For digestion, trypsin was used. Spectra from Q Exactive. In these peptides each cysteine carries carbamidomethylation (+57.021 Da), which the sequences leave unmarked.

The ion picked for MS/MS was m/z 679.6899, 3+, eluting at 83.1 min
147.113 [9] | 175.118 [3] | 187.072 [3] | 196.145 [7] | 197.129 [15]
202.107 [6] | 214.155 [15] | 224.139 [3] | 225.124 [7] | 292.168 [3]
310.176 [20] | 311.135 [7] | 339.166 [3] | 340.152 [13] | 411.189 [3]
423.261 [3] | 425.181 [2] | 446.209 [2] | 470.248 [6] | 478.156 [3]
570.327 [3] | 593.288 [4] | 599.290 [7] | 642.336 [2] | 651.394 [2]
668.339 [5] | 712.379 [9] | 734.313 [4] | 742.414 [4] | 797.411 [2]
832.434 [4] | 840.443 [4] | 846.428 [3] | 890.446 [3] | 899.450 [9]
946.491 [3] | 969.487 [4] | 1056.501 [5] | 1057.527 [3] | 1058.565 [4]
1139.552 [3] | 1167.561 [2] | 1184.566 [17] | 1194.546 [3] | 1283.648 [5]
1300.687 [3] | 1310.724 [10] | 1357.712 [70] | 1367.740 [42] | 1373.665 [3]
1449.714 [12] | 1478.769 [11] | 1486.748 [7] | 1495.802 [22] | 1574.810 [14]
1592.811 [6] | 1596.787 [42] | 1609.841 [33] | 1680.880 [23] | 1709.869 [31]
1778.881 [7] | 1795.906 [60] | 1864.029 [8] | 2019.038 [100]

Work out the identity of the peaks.
* 147.113 = y1
* 187.072 = int. DA
* 214.155 = a2
* 224.139 = b2-H2O
* 225.124 = b2-NH3
* 292.168 = y2-H2O
* 310.176 = y2
* 339.166 = b3-H2O
* 340.152 = b3-NH3
* 411.189 = b4-NH3
* 423.261 = y3
* 570.327 = y4
* 742.414 = y6
* 832.434 = y15-NH3^2
* 946.491 = y17-NH3^2
* 1310.724 = y11
* 1367.740 = y12
* 1449.714 = b14-H2O
* 1478.769 = y13-NH3
* 1495.802 = y13
* 1592.811 = y14-NH3
* 1596.787 = b15-H2O
* 1609.841 = y14
* 1680.880 = y15
* 1709.869 = b16-H2O
* 1778.881 = y16-NH3
* 1795.906 = y16

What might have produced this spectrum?
QIDANQGGNQRITAFIYK - almost certain, 99%
Probably mixed in: QAQYNFVGASEQLESAHR (3+), giving y1 175.118, y4 470.248, y5 599.290, y9 1056.501, y11 1184.566